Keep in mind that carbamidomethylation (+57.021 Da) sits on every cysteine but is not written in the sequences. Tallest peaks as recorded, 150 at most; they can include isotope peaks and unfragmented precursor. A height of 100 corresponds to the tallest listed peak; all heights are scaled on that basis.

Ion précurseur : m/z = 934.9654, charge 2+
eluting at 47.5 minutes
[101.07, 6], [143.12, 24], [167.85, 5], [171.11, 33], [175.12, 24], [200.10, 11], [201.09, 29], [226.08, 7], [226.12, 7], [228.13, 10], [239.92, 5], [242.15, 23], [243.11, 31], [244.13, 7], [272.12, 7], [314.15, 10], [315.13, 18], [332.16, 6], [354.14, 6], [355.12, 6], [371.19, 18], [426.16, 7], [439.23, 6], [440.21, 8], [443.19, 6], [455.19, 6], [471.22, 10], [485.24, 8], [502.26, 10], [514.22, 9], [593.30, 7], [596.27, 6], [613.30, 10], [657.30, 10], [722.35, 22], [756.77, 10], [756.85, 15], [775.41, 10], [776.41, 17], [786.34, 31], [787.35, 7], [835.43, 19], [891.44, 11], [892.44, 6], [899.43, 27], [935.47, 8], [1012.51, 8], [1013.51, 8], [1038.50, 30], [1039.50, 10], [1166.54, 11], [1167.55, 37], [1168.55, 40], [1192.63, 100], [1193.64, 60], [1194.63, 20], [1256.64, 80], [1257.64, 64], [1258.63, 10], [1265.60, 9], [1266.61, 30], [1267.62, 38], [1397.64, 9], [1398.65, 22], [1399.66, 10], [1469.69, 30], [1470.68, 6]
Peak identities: imm. Q at 101.07, a2 at 143.12, b2 at 171.11, y1 at 175.12, b3 at 242.15, internal AEN at 315.13, b4 at 371.19, y3 at 439.23, internal AENQ at 443.19, b5 at 485.24, y5-CH4SO at 593.30, b6-NH3 at 596.27, b6 at 613.30, y5 at 657.30, y6-CH4SO at 722.35, y6 at 786.34, y6 M+1 at 787.35, y7-CH4SO at 835.43, y7 at 899.43, y8 at 1012.51, y8 M+1 at 1013.51, y10-CH4SO at 1192.63, y10-CH4SO M+1 at 1193.64, y10 at 1256.64, y10 M+1 at 1257.64, y10 M+2 at 1258.63
Assignment: AVAENQPFLIEAM[+15.9949]TYR, probability 99%
Modified residues: oxidation on M13
Error: +1.3 ppm
Explained intensity: 53%
Bonds covered: 11 of 15
Residues the ladder does not order: A1-V2, P7-F8, A12-M13, T14-Y15

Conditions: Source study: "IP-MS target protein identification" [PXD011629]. Antibody cross-linked to CNBr-activated Sepharose 4B, pull-down from membrane or nuclear extracts; target band excised from Coomassie-stained SDS-PAGE, in-gel digested; LC-MS/MS on Q Exactive or LTQ Orbitrap Velos. Recorded for this sample: material: SDS-PAGE gel band of immunoprecipitate; treatment: immunoprecipitation with monoclonal antibody; extract: antibody pull-down, in-gel digest. enzyme=trypsin. Fragmentation: HCD.